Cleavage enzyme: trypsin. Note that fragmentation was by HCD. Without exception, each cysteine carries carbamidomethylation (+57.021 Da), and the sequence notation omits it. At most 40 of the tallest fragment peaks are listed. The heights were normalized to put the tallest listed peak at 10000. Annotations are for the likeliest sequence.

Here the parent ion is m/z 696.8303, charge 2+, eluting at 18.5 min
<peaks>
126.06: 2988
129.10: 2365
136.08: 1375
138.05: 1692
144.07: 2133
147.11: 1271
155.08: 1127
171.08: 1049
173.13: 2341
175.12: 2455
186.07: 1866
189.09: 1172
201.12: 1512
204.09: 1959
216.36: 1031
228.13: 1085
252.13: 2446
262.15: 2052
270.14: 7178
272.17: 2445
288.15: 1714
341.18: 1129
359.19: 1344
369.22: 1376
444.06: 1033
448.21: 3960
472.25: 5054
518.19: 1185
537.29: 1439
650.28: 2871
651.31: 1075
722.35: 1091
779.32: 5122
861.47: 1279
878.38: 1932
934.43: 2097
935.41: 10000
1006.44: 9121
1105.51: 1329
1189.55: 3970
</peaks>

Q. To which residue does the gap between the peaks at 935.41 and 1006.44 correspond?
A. A difference of 71.03 is observed; it matches alanine (A), residue mass 71.04.

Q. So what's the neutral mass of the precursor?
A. 1391.646 Da, from (m/z − 1.00728) × 2.

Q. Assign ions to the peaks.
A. 171.08 (internal ST-H2O); 173.13 (internal TV-CO); 175.12 (y1); 189.09 (internal ST); 201.12 (internal TV); 228.13 (internal VAG); 262.15 (y2); 270.14 (b3-H2O); 288.15 (b3); 359.19 (internal STVA); 369.22 (b4-H2O); 448.21 (y4); 650.28 (y6); 779.32 (y7); 878.38 (y8); 935.41 (y9); 1006.44 (y10); 1105.51 (y11)

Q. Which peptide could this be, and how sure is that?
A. VSTVAGVESN[+0.9840]GESR 98%

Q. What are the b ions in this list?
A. b3.

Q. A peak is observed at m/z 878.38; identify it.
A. What appears at m/z 878.38 is y8, namely the last 8 residues (VESNGESR), charge 1+.